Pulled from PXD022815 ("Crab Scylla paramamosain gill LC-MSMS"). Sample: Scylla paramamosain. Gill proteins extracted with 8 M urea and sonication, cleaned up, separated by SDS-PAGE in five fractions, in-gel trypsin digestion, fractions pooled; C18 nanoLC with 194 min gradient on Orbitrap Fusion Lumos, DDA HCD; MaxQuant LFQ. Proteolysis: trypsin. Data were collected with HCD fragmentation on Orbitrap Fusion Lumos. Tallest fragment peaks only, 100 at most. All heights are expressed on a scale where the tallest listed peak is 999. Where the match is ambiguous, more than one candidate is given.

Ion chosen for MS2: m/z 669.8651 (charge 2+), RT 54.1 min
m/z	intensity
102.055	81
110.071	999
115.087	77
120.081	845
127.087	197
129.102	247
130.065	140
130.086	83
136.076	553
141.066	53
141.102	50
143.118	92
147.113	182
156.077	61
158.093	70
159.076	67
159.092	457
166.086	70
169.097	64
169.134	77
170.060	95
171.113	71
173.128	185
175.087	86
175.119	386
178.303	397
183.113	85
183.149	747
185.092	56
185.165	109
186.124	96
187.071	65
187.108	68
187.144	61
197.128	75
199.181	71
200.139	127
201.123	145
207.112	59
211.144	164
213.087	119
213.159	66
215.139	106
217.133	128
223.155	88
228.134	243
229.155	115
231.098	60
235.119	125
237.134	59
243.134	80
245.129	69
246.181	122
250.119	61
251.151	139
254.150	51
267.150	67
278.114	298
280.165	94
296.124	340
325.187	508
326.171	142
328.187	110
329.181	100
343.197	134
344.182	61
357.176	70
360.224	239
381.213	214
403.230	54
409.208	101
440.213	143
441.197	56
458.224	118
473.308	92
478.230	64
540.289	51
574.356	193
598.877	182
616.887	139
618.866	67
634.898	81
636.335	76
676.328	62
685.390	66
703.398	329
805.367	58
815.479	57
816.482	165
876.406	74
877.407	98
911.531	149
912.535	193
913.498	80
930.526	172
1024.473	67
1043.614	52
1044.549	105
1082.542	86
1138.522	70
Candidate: (pyro)-QSPINIETLNVK (firm)
Modified residues: cyclisation to pyroglutamate on the N-terminus; Chemical formula: C59H99N15O20; Calculated monoisotopic mass: 1337.7191 Da; Matched intensity: 23%; Cleavages seen: 9 of 11; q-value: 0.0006; Taxon: Scylla paramamosain
Ions assigned: 102.055: Imm-E, 129.102: y1-H2O, 130.086: y1-NH3, 147.113: y1, 229.155: y2-NH3, 246.181: y2, 278.114: b3-H2O, 296.124: b3, 343.197: y3-NH3, 360.224: y3, 381.213: a4, 409.208: b4, 473.308: y4, 574.356: y5, 636.335: b6, 685.390: y6-H2O, 703.398: y6, 816.482: y7, 913.498: y8-NH3, 930.526: y8, 1043.614: y9